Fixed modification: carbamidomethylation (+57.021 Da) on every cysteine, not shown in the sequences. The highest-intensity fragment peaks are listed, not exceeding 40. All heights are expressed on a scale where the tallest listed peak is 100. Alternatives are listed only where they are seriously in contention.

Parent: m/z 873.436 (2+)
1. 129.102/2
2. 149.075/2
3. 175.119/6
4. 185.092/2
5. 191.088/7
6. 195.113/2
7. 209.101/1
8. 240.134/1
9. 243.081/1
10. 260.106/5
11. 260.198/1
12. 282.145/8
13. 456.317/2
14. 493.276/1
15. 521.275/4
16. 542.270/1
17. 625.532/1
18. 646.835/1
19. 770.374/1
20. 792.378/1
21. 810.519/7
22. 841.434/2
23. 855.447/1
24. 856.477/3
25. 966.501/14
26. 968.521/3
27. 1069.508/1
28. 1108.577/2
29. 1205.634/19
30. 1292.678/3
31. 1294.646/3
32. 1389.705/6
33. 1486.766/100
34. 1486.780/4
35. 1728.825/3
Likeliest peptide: MQPPSPAAPVVEETHR - 0.99
Elemental formula: C75H120N22O24S | Calculated monoisotopic mass: 1744.8567 Da | Bond coverage: 9 of 15 | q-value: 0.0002 | From protein: DUF6458 domain-containing protein (SRIMR7_20220, A0ABY3Z2J3) | Organism: Streptomyces rimosus | Neutral mass: 1744.857 Da | Order not shown by the fragments: M1-Q2, P9-V10, V11-E12, E13-H15
Fragment assignments: [(1486.766, "y14"), (1205.634, "y11"), (966.501, "y8"), (282.145, "int. PPS"), (1389.705, "y13"), (175.119, "y1"), (260.106, "b2"), (521.275, "int. PPSPAA"), (185.092, "int. PS"), (1108.577, "y10"), (195.113, "int. PP"), (542.270, "y4"), (646.835, "y12 2+"), (770.374, "y6"), (240.134, "int. PAA"), (243.081, "b2-NH3")]

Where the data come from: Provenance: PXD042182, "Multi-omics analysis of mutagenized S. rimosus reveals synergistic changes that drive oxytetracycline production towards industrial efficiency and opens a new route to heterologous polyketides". The sample originates from Streptomyces rimosus subsp. rimosus. Protein digestion was performed with trypsin. Source instrument: Q Exactive HF. Fragments with a clear isotope pattern were recalculated as singly charged ions.